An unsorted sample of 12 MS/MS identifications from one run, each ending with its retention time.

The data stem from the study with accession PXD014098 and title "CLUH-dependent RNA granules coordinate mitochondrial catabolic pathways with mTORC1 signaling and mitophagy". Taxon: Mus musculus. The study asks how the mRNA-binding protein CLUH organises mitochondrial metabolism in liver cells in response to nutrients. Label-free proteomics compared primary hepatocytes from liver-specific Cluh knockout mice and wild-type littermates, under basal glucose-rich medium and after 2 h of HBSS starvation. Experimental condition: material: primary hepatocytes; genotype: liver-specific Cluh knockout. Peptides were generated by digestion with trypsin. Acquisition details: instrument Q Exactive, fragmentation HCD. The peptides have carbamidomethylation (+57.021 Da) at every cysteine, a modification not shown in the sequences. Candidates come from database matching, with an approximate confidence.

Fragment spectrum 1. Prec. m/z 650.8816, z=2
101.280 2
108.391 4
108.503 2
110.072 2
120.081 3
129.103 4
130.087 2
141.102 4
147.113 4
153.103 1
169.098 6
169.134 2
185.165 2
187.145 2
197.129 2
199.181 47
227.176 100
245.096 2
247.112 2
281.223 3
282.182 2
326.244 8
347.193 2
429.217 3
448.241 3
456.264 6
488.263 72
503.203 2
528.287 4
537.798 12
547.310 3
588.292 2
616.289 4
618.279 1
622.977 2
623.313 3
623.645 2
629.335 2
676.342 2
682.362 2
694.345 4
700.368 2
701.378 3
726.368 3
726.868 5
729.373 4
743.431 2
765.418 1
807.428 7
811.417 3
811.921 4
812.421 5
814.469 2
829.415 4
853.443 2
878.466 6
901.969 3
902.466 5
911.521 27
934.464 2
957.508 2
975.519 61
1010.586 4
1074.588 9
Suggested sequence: ILVPALM[Oxidation]VTAEK - confident, 99%
Peaks accounted for:
227.176	b2
488.263	y9^2
975.519	y9
199.181	a2
911.521	y9-64
537.798	y10^2
1074.588	y10
326.244	b3
807.428	y7
878.466	y8
169.098	int. PA
456.264	y9-64^2
147.113	y1
141.102	int. PA-28
694.345	y6
528.287	int. PALM[Oxidation]V
1010.586	y10-64
129.103	y1-18
448.241	y4
429.217	int. PALM[Oxidation]
547.310	y5
197.129	int. VP
282.182	int. PAL
130.087	y1-17
743.431	y7-64
169.134	int. VP-28
629.335	int. PALM[Oxidation]VT
247.112	int. M[Oxidation]V
814.469	y8-64
957.508	y9-18
347.193	y3
Retention time: 138.0 min

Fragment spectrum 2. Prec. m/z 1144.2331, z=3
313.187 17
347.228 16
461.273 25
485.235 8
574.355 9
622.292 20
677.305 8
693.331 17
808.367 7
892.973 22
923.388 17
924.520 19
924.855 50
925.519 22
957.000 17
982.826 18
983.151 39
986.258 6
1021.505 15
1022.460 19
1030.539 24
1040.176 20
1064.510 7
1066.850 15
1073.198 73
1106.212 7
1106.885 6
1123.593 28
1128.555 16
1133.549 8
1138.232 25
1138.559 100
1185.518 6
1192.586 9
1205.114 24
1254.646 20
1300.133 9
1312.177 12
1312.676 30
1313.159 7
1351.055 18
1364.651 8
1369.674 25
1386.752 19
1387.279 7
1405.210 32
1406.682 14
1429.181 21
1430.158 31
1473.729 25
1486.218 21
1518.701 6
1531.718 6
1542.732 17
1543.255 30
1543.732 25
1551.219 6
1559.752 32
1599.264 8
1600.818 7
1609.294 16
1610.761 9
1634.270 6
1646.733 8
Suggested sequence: NVVGDHADDVYSVFGAPILREGASEEEINLSK - confident, 99%
Peaks accounted for:
1138.559	prec-17^3
1073.198	y30^3
1405.210	y26^2
1559.752	y29^2
1312.676	y24^2 isotope
1123.593	y21^2
1369.674	y25^2
1473.729	y27^2
461.273	y4
1138.232	prec-18^3
1205.114	y22^2
1030.539	y19^2
892.973	y16^2
1429.181	b27^2
622.292	b6
1040.176	y29^3
1254.646	y23^2
1022.460	b10
313.187	b3
1542.732	b29^2
693.331	b7
957.000	y18^2
923.388	b9
347.228	y3
1609.294	y30^2
1312.177	y24^2
574.355	y5
1300.133	b25^2
677.305	b13-18^2
485.235	b5
1599.264	b30^2
1646.733	b16
1364.651	b26^2
808.367	b8
1106.212	y31^3
1551.219	y29-17^2
1185.518	b11
1518.701	b14
1634.270	b31-17^2
Retention time: 176.4 min

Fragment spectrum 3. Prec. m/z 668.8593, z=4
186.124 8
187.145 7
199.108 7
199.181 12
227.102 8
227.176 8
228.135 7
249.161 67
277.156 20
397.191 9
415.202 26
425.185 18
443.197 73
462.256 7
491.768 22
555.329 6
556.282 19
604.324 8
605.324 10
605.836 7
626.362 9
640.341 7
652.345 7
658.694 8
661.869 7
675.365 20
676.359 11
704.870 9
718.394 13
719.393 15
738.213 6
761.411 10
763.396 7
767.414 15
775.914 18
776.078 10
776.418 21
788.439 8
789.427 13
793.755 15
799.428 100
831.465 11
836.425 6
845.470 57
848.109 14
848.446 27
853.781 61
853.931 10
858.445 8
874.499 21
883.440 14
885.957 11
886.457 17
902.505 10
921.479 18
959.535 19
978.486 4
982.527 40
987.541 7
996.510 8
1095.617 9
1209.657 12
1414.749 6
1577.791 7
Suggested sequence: IYADRVLAGYNNLNLHGIAMNAIR - confident, 99%
Peaks accounted for:
799.428	y22^3
249.161	a2
853.781	y23^3
845.470	y8
982.527	y9
491.768	y9^2
776.418	y14^2 isotope
675.365	y6
277.156	b2
959.535	b9
921.479	y17^2
775.914	y14^2
886.457	y16^2 isotope
767.414	y14-17^2
718.394	b6
1209.657	y11
885.957	y16^2
831.465	b7
605.324	y11^2
902.505	b8
1095.617	y10
788.439	y7
604.324	y5
661.869	y12^2
652.345	y18^3
228.135	int. NL
1577.791	b14
Retention time: 162.0 min

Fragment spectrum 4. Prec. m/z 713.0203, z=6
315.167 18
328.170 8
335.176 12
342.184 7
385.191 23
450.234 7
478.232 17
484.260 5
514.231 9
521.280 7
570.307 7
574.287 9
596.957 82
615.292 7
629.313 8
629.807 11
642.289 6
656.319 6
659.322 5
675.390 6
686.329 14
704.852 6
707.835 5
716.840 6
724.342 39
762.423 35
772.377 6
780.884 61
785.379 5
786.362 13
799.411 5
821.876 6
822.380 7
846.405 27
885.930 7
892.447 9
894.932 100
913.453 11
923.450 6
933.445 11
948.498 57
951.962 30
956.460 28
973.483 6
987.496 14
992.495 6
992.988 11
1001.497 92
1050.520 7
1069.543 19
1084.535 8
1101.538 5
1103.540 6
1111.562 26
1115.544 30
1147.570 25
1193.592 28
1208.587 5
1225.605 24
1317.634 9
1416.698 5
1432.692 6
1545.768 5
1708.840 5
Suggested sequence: AFITHGGTNGIYEAIYHGVPMVGVPMLGDQPHNIAHMEAK - confident, 99%
Peaks accounted for:
894.932	y16^2
1001.497	b19^2
596.957	y16^3
780.884	y14^2
724.342	y13^2
1115.544	b21^2
951.962	b18^2
1193.592	b23^2
956.460	b10
846.405	y15^2
1147.570	y10
385.191	int. GVPM
1069.543	b11
478.232	y4
686.329	y6
992.988	b19-17^2
629.807	y11-17^2
913.453	y8
514.231	int. PMLGD
574.287	y10^2
629.313	y11-18^2
328.170	int. VPM
615.292	y5
342.184	int. PML
570.307	b5
885.930	y16-18^2
1050.520	y9
772.377	y14-17^2
642.289	int. PMLGDQ
992.495	b19-18^2
923.450	b17^2
716.840	b14^2
1432.692	b14
1545.768	b15
799.411	y7
1708.840	b16
484.260	int. PMVGV
Retention time: 180.5 min

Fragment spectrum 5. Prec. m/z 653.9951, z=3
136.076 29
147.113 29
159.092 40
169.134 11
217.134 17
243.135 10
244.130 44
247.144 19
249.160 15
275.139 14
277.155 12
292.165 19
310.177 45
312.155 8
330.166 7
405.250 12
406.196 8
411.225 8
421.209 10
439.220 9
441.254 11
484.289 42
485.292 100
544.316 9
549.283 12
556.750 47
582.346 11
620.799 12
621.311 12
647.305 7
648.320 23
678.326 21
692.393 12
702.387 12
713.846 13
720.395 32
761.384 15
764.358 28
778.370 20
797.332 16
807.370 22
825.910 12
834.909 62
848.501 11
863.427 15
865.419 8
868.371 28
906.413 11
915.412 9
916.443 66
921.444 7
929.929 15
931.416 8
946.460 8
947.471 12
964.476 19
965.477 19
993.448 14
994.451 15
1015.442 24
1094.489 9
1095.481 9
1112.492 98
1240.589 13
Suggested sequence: KYLESVKPFANEDEYK - confident, 99%
Peaks accounted for:
1112.492	y9
916.443	y15^2
834.909	y14^2
556.750	y9^2
310.177	y2
720.395	b6
147.113	y1
136.076	immonium Y
868.371	y7
1015.442	y8
648.320	prec-17^3
778.370	y13^2
292.165	b2
797.332	y6
761.384	b13^2
249.160	int. YL-28
275.139	b2-17
1240.589	y10
713.846	y12^2
277.155	int. YL
620.799	y10^2
702.387	b6-18
405.250	b3
825.910	b14^2
421.209	y3-18
243.135	int. LE
1094.489	y9-18
439.220	y3
406.196	int. YLE
Probably co-isolated: VTERYDVTWEEMRDK, charge 3, m/z 652.98; its peaks: b3 330.166, y4 549.283, y5 678.326, b6 764.358, y6 807.370, b7 863.427, b8 964.476, y7 993.448
Retention time: 82.7 min

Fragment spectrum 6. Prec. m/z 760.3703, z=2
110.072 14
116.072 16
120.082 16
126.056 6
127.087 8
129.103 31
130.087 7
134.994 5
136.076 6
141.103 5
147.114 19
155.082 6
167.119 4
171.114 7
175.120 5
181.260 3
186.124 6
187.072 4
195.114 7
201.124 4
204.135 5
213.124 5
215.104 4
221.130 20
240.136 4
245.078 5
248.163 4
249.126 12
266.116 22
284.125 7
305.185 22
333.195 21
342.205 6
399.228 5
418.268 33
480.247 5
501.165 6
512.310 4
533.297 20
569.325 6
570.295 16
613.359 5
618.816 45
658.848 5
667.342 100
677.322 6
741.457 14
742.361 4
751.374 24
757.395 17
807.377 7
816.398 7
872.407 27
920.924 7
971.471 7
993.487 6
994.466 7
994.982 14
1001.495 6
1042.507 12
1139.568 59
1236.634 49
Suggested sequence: EGPPPAVDGMHVWK - confident, 99%
Peaks accounted for:
667.342	y12^2
1139.568	y10
1236.634	y11
618.816	y11^2
129.103	y1-18
872.407	y7
751.374	prec-18^2
266.116	b3-18
333.195	y2
147.114	y1
757.395	y6
570.295	y10^2
110.072	immonium H
1042.507	y9
127.087	int. GP-28
284.125	b3
971.471	y8
195.114	int. PP
130.087	y1-17
171.114	int. AV
569.325	y4
155.082	int. GP
480.247	int. PPAVD
167.119	int. PP-28
215.104	int. VD
187.072	b2
Retention time: 101.3 min

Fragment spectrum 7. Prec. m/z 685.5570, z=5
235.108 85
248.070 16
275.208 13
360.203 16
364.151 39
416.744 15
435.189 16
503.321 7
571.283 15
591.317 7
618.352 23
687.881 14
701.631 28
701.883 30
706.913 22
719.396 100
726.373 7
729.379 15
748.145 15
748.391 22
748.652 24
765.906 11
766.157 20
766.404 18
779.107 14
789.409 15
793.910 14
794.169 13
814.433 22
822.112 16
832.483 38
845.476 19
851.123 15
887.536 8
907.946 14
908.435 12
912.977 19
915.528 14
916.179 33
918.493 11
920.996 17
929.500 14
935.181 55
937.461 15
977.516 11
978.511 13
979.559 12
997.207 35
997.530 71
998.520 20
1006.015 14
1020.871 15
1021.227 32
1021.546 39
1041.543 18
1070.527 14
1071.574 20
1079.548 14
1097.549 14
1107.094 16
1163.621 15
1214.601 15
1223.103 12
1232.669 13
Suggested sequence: YAEAGEGPVSHLATTVLQRYDVSFITDEVKK - confident, 99%
Peaks accounted for:
719.396	y6
235.108	b2
935.181	y25^3
364.151	b3
832.483	y7
997.207	y27^3
916.179	y24^3
618.352	y5
1071.574	y18^2
912.977	b18^2
920.996	y15^2
435.189	b4
1107.094	y19^2
360.203	y6^2
1214.601	b23-17^2
1020.871	y28^3
1163.621	y20^2
416.744	y7^2
275.208	y2
1223.103	b23^2
979.559	y8
503.321	y4
Retention time: 185.9 min

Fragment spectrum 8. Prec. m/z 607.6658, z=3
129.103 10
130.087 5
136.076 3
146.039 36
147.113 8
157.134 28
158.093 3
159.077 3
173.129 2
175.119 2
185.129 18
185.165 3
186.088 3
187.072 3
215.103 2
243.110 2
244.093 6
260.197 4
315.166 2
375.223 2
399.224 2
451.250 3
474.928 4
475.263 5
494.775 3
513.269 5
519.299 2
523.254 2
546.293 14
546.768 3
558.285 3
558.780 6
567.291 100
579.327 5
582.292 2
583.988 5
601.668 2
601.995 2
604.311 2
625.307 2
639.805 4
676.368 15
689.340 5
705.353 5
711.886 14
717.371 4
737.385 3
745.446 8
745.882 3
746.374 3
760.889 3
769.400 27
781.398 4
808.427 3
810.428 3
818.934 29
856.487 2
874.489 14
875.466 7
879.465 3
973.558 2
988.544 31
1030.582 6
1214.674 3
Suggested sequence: ALVDAHGPARNSLMQLK - confident, 99%
Peaks accounted for:
818.934	y15^2
157.134	a2
769.400	y14^2
185.129	b2
676.368	y12^2
546.293	y15^3
711.886	y13^2
129.103	y1-18
147.113	y1
130.087	y1-17
513.269	y14^3
583.988	y16^3
579.327	y10^2
781.398	b15^2
260.197	y2
717.371	b14^2
810.428	y15-17^2
494.775	b10^2
1214.674	y11
187.072	int. DA
760.889	y14-17^2
159.077	int. DA-28
315.166	int. NSL
601.995	prec-17^3
215.103	int. VD
399.224	b4
601.668	prec-18^3
519.299	y4
Retention time: 92.6 min

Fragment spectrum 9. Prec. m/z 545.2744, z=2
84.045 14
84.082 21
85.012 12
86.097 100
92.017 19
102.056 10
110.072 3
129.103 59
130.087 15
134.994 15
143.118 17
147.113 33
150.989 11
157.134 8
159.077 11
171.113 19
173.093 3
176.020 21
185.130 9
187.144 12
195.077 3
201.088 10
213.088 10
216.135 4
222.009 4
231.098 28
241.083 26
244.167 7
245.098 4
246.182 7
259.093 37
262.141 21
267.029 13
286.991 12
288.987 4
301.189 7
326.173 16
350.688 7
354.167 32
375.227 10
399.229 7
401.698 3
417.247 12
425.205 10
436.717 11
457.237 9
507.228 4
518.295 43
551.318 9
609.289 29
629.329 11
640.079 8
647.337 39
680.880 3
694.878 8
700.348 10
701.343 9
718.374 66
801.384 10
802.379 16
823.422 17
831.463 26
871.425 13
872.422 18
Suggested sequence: EEIAETGNVK - confident, 99%
Peaks accounted for:
86.097	immonium L/I
718.374	y7
129.103	y1-18
518.295	y5
647.337	y6
259.093	b2
147.113	y1
354.167	b3-18
231.098	a2
831.463	y8
241.083	b2-18
84.082	immonium K-17
130.087	y1-17
84.045	immonium E-18
417.247	y4
159.077	int. TG
629.329	y6-18
201.088	int. AE
102.056	a1
425.205	b4-18
185.130	int. IA
701.343	y7-17
157.134	int. IA-28
246.182	y2
350.688	y7-18^2
173.093	int. AE-28
Retention time: 34.9 min

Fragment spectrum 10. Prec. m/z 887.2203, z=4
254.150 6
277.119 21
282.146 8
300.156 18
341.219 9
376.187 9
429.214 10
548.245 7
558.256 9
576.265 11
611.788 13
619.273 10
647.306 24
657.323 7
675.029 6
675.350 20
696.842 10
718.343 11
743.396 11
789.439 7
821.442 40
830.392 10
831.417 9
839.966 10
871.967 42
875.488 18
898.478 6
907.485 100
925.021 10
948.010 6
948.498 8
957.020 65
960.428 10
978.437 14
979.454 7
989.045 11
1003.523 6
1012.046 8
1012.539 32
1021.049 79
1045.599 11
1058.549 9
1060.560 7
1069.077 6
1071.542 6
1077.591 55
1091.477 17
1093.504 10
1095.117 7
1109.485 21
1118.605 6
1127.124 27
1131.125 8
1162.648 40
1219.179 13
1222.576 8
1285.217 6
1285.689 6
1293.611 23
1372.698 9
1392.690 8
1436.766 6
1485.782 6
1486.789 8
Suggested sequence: EAVFEVSDTMIAVLQVATGVISTLQIHRENM[Oxidation]K - probable, 90%
Peaks accounted for:
907.485	y16^2
1021.049	y18^2
957.020	y17^2
1077.591	y19^2
871.967	y15^2
1162.648	y21^2
821.442	y14^2
1012.539	y18-17^2
1127.124	y20^2
1293.611	b12
277.119	y2-17
1109.485	b10
875.488	y16-64^2
300.156	b3
1091.477	b10-18
978.437	b9
1219.179	y22^2
989.045	y18-64^2
743.396	y12^2
1045.599	y19-64^2
576.265	b5
429.214	b4-18
839.966	y15-64^2
830.392	y6
925.021	y17-64^2
960.428	b9-18
558.256	b5-18
376.187	int. VFE
341.219	int. VLQ
1372.698	y11
282.146	b3-18
1012.046	y18-18^2
948.498	y17-17^2
1222.576	b11
1392.690	b13
1486.789	y12 isotope
789.439	y14-64^2
657.323	b6-18
898.478	y16-18^2
1069.077	y19-17^2
1285.689	y10
1118.605	y20-17^2
948.010	y17-18^2
1071.542	y8
1485.782	y12
Retention time: 228.6 min

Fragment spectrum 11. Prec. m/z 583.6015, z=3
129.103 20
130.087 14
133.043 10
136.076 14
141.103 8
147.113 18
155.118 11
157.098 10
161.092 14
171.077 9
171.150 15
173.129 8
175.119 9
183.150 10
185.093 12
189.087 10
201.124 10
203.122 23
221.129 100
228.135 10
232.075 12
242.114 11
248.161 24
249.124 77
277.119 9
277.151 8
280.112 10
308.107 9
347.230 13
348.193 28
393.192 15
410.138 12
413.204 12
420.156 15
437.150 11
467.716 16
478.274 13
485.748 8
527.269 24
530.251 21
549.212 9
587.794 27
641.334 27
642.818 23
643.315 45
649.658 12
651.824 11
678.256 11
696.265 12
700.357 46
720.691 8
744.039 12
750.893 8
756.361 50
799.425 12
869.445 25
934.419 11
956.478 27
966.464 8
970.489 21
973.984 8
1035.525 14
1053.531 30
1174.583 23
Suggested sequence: TSACFEPSLDYMVTK - confident, 99%
Peaks accounted for:
756.361	y6
1053.531	y9
641.334	y5
956.478	y8
869.445	y7
248.161	y2
527.269	y9^2
129.103	y1-18
147.113	y1
420.156	b4
136.076	immonium Y
1035.525	y9-18
130.087	y1-17
161.092	a2
347.230	y3
478.274	y4
410.138	int. DYM
696.265	b6
413.204	int. PSLD
437.150	int. CFE
678.256	b6-18
242.114	b3-18
133.043	immonium C(cam)
189.087	b2
549.212	b5-18
171.077	b2-18
Retention time: 137.9 min

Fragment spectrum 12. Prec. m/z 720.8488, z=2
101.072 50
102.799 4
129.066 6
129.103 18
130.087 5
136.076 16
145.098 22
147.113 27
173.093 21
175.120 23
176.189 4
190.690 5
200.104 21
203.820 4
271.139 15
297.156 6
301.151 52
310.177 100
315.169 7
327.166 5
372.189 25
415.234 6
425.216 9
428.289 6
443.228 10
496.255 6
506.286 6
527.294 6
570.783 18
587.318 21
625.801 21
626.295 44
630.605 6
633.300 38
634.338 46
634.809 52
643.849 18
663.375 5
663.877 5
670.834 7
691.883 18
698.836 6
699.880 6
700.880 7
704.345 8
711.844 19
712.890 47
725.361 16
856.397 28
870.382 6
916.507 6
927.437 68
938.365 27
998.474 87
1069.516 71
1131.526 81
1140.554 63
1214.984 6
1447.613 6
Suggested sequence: TAQAAAAMSRGDYK - confident, 99%
Peaks accounted for:
310.177	y2
998.474	y9
1131.526	b12
1069.516	y10
927.437	y8
1140.554	y11
301.151	b3
634.809	y12^2
101.072	immonium Q
626.295	y12-17^2
856.397	y7
147.113	y1
372.189	b4
145.098	a2
625.801	y12-18^2
173.093	b2
200.104	int. AQ
711.844	prec-18^2
129.103	y1-18
570.783	y11^2
725.361	y6
136.076	immonium Y
271.139	int. AQA
443.228	b5
425.216	b5-18
496.255	b6-18
415.234	a5
130.087	y1-17
Retention time: 34.4 min